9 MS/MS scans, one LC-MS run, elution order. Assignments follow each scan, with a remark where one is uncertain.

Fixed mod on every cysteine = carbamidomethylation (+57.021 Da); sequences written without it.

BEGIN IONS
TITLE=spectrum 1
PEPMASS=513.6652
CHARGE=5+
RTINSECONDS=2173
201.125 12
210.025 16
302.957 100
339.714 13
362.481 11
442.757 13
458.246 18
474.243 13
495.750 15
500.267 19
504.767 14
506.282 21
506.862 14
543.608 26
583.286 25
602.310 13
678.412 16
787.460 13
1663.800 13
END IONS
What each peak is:
678.41: y6
339.71: y6^2
583.29: y10^2
602.31: b11^2
543.61: b15^3
Hits:
* KLEVDSHSLHGPVNDEESSTKKK - 60%

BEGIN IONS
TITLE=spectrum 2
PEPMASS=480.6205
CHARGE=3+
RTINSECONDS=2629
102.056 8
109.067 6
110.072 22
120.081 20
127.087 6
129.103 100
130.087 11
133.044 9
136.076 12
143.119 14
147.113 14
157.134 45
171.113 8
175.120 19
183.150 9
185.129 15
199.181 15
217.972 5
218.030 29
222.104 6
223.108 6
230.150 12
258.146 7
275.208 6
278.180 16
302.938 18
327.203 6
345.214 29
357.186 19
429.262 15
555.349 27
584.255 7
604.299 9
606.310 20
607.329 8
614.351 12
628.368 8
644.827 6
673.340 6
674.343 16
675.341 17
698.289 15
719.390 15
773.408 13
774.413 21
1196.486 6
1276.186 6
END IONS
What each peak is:
147.11: y1 +K
345.21: y3 +PT
555.35: y5 +PL
278.18: y5^2
230.15: b2 +TK
129.10: y1-H2O
130.09: y1-NH3
327.20: y3-H2O
102.06: Imm-E
Hits:
* TKDIKEGIPLPTK - 85%
Calculated mass: 1438.8395 Da | Matched intensity: 31% | Protein: Large ribosomal subunit protein uL11m (MRPL11, Q9Y3B7)

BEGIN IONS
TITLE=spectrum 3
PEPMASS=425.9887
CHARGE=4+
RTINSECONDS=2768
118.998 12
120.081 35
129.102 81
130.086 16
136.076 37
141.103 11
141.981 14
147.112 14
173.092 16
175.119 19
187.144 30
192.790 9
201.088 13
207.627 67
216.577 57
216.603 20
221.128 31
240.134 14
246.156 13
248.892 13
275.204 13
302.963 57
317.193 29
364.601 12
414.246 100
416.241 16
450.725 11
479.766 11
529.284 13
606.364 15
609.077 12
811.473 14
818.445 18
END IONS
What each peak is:
175.12: y1 +R
246.16: y2 +A
317.19: y3 +A
414.25: y4 +P
207.63: y4^2
818.45: b7
221.13: a2
240.13: internal PAA
120.08: Imm-F
Hits:
* TFKESPKQILDPAAR - 90%
Calculated mass: 1699.9257 Da | Matched intensity: 39% | Protein: Proliferation marker protein Ki-67 (MKI67, P46013)

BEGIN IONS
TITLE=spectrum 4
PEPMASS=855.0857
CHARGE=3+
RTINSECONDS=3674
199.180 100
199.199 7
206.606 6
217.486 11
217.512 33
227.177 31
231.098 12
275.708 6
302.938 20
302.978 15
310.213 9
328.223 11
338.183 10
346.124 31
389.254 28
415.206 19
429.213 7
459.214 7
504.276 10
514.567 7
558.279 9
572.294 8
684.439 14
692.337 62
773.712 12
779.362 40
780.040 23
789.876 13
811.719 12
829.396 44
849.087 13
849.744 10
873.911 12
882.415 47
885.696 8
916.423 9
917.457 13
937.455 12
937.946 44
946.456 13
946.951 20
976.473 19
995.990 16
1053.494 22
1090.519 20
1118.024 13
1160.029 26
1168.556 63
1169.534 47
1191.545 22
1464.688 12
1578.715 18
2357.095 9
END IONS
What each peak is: -
Hits: unassigned

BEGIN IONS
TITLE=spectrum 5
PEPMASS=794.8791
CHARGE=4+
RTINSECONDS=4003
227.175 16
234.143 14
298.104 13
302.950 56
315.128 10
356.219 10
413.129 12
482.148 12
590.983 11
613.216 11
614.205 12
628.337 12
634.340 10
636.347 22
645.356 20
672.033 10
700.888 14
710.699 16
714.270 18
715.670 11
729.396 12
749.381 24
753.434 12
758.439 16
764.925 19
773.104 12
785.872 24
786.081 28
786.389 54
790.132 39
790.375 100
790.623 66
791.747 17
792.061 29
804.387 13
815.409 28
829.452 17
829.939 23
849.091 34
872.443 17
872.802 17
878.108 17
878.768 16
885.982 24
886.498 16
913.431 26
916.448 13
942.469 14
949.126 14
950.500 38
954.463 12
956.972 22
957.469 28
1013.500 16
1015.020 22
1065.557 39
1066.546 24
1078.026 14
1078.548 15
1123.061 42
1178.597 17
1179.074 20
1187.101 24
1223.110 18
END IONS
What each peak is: -
Hits: unassigned

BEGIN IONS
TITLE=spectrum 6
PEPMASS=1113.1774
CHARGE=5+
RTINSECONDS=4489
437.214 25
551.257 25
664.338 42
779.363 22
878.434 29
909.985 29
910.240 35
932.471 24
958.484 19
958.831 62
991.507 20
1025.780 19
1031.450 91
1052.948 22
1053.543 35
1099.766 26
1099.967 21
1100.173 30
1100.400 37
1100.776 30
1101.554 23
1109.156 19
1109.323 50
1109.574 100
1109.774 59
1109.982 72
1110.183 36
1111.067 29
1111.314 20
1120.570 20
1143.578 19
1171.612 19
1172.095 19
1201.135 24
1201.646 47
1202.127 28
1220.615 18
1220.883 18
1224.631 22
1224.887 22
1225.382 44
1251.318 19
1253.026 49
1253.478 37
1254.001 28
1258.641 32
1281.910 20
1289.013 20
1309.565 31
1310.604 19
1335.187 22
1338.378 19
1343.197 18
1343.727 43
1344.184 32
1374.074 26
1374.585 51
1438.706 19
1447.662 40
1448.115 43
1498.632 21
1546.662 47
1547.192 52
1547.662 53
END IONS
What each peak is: -
Hits: no confident match

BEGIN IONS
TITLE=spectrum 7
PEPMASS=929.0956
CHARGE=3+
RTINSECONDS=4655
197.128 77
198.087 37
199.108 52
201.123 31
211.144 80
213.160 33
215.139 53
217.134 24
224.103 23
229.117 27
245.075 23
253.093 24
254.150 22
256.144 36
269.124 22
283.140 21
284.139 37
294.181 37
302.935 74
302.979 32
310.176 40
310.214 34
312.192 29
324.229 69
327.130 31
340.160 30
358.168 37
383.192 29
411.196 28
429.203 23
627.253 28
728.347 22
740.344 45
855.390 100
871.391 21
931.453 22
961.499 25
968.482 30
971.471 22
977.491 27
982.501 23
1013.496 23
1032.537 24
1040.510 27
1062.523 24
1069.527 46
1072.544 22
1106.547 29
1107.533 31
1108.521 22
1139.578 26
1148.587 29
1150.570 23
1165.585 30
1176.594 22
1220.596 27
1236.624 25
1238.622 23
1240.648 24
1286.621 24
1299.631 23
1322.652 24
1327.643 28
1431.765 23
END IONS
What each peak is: -
Hits: no peptide assigned

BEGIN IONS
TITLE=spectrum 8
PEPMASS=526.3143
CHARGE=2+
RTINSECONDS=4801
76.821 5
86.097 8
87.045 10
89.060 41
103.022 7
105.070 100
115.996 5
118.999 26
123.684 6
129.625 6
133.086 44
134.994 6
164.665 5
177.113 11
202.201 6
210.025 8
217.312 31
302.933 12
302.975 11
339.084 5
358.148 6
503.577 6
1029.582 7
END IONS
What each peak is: -
Hits: no confident match

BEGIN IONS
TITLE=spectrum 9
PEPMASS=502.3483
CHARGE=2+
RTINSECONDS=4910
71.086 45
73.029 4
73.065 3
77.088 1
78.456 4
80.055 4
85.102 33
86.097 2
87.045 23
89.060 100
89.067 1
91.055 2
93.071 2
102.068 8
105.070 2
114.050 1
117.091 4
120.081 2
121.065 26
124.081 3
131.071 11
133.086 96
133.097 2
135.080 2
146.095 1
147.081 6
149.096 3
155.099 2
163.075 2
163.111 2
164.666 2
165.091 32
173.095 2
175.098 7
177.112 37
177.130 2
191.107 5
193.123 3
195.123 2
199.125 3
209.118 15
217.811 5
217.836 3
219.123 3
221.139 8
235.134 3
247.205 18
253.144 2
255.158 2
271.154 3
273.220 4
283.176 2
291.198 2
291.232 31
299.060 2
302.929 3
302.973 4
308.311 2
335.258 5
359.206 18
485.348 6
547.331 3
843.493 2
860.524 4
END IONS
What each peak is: -
Hits: no confident match

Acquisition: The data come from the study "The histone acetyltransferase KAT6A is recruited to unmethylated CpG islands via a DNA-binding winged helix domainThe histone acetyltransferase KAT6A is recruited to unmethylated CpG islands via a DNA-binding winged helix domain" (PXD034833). Species of origin: Homo sapiens. Affinity purification–mass spectrometry to identify interaction partners of the histone acetyltransferase KAT6A. FLAG-HA-tagged wild-type KAT6A, a winged helix WH1 KQ-AA DNA-binding mutant and a FLAG-HA-GFP control were stably expressed in HEK293 cells and immunoprecipitated, in biological triplicates. The sample: strain: HEK293; material: cells; extract: FLAG immunoprecipitation. Protein digestion was performed with trypsin. The instrument was Q Exactive HF, and the fragmentation method was HCD.